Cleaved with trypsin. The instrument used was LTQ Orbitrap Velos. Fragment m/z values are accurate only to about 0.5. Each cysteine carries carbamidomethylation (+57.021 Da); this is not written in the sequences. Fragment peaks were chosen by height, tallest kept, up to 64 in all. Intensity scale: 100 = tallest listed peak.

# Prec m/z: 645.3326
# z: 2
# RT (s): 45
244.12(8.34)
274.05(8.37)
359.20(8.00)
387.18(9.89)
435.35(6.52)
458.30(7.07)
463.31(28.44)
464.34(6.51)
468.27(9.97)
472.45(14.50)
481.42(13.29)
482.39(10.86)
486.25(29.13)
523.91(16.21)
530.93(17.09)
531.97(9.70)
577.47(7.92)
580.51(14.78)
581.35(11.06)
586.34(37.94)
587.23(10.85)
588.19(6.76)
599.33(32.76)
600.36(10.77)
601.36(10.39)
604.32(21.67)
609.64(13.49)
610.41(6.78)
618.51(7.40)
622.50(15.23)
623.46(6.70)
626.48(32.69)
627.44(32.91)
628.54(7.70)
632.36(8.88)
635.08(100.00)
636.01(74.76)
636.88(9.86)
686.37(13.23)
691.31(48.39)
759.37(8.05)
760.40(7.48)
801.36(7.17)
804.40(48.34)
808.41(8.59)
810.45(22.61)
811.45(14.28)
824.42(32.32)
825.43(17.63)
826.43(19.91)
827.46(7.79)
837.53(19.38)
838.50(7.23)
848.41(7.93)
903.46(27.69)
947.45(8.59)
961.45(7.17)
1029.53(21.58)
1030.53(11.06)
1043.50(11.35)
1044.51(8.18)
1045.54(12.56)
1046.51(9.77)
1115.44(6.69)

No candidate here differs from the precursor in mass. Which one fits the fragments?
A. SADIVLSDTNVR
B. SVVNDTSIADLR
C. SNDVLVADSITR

Candidate A, SADIVLSDTNVR. Compare the matched b and y ions: 12 for A, 3 for B and 3 for C.

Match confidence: 0.99
Annotation:
274.05 → b3
359.20 → a4
387.18 → b4
458.30 → a5
468.27 → b5-H2O
486.25 → b5
599.33 → b6
600.36 → b6 iso1
604.32 → y5
686.37 → b7
691.31 → y6
801.36 → b8
804.40 → y7
903.46 → y8
1115.44 → b11